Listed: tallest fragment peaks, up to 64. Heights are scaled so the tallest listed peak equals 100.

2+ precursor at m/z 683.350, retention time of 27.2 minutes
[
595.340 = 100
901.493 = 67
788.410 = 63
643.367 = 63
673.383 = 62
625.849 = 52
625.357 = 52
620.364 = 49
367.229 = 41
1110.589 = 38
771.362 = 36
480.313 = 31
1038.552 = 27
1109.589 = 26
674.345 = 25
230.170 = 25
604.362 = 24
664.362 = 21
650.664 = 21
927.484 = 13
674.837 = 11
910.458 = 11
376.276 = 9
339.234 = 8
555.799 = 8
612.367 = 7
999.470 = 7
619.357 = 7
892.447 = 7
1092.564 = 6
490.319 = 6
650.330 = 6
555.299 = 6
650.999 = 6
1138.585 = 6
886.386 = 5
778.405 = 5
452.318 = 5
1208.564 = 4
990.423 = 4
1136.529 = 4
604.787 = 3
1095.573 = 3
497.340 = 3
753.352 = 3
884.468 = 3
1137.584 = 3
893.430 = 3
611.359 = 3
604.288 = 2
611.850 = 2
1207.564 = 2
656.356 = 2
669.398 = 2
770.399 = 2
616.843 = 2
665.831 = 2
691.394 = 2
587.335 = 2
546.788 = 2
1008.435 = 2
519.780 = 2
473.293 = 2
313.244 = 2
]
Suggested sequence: [TMT6plex]-HIDS[Phospho]NNK[TMT6plex] (prob. 0.99)
Modifications: a TMT 6/10/11-plex tag on the N-terminus, phosphorylation on S4 and a TMT 6/10/11-plex tag on K7; Elemental formula: C49[13C]8H95N14[15N]2O20P; Matched intensity: 55%; Protein: Guanylate cyclase alpha (GCalpha, Q8IHY1); Organism: Plasmodium falciparum
Fragment ions:
376.276 y1
490.319 y2
604.362 y3
771.362 y4
886.386 y5
999.470 y6
367.229 b1
480.313 b2
595.340 b3
990.423 b6
473.293 y2-NH3
587.335 y3-NH3
673.383 y4-H3PO4
753.352 y4-H2O
788.410 y5-H3PO4
901.493 y6-H3PO4
664.362 b4-H3PO4
778.405 b5-H3PO4
892.447 b6-H3PO4
339.234 a1
452.318 a2
674.345 parent-H2O²⁺
674.837 parent-NH3²⁺
230.170 intact tag

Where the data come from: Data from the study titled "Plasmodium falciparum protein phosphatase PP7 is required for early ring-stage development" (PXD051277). The biological source of the sample is Plasmodium falciparum 3D7. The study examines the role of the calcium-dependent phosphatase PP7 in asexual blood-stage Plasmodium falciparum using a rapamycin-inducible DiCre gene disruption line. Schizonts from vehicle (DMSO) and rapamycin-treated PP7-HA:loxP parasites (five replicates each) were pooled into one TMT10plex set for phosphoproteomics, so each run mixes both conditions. Sample details: strain: 3D7 DiCre PP7-HA:loxP; material: schizonts (saponin-lysed parasite pellet); medium: RPMI 1640 with Albumax II in human erythrocytes; extract: SMOAC phosphopeptide enrichment, basic reversed-phase fractionation; tmt channels: vehicle (DMSO) vs rapamycin-induced PP7 disruption, 5 each; fraction: fraction 4. Enzymatic digestion was performed using trypsin. Precursors were fragmented using CID; instrument: Orbitrap Eclipse.